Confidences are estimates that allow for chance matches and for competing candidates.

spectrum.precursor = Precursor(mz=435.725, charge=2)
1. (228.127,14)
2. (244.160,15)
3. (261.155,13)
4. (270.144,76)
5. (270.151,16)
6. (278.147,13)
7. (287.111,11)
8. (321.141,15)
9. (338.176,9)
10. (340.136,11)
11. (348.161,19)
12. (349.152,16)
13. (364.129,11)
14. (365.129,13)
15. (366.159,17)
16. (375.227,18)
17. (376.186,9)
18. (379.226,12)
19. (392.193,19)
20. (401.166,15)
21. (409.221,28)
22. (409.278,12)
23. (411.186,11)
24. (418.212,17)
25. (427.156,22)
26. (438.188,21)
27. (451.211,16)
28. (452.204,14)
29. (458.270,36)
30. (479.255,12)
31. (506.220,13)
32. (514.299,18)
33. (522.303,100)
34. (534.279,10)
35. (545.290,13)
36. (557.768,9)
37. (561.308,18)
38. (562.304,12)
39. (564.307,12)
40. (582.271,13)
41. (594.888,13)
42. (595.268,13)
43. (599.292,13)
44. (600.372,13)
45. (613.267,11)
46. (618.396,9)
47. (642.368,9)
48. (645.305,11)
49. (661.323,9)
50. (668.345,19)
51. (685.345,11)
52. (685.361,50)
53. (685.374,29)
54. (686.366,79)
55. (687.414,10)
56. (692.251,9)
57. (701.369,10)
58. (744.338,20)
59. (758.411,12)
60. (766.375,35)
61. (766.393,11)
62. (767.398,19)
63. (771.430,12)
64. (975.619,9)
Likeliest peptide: NAYIAYR (0.95)
PTMs: none
Molecular formula: C40H59N11O11
Monoisotopic mass: 869.4396 Da
Share of listed intensity explained: 20%
Protein match: Helicase ATP-binding domain-containing protein (NEF87_001046, A0ABY6HQD2)
Species: Candidatus Lokiarchaeum
Neutral mass: 869.435 Da
Order not fixed by the main ion series: N1-A2, Y6-R7
Peak identities:
338.176 → y2
349.152 → b3
392.193 → y3-NH3
409.221 → y3
522.303 → y4
668.345 → y5-NH3
685.361 → y5

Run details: The sample was sourced from Candidatus Lokiarchaeum ossiferum. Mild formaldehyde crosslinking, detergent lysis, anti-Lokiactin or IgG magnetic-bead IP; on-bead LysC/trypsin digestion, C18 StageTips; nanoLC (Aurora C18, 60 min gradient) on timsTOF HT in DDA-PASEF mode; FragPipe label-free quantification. Recorded for this sample: material: formaldehyde-crosslinked cell lysate; treatment: IgG beads (control); extract: immunoprecipitation, on-bead digest. Digestion protease: trypsin. Instrument | timsTOF HT.